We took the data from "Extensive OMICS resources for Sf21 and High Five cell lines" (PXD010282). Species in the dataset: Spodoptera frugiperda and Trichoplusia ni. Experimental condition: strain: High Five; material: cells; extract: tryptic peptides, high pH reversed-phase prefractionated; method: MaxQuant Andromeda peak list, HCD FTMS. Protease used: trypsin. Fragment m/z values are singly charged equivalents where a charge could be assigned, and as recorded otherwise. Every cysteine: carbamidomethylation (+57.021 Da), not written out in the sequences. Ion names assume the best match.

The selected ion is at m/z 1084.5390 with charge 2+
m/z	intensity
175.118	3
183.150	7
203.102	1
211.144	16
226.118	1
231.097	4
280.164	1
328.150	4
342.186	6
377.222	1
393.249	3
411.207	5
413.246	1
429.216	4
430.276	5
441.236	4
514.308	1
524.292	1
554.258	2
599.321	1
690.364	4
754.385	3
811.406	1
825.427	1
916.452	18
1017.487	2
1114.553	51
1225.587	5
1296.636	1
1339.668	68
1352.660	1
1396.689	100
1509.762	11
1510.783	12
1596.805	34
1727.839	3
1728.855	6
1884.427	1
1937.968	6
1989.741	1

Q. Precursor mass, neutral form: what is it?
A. Subtract 1.00728 from the m/z and multiply the result by 2: 2167.063 Da.

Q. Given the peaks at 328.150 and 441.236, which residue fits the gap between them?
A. The spacing comes out at 113.086. That corresponds to leucine or isoleucine (L/I), residue mass 113.084.

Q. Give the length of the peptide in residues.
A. 20 amino acid residues.

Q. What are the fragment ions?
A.
* 175.118 = y1
* 183.150 = int. PL-28
* 203.102 = a2
* 211.144 = int. PL
* 226.118 = int. PQ
* 231.097 = b2
* 328.150 = b3
* 342.186 = int. PLM
* 413.246 = y4-17
* 429.216 = int. PLMS
* 430.276 = y4
* 441.236 = b4
* 554.258 = b5-18
* 599.321 = int. PLMSLG
* 690.364 = y6
* 754.385 = b7-18
* 811.406 = b8-18
* 916.452 = y8
* 1017.487 = y9
* 1114.553 = y10
* 1225.587 = y11-17
* 1339.668 = y12
* 1396.689 = y13
* 1509.762 = y14
* 1596.805 = y15
* 1727.839 = y16
* 1728.855 = y16 13C
* 1937.968 = y18

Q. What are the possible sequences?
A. TEPLMSLGPQPTPEMEAIAR, 0.99

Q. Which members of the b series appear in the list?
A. b2, b3 and b4.

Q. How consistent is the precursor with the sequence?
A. Referenced to the computed m/z of 1084.5399, the error is -0.9 ppm.

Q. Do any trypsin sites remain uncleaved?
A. None were missed.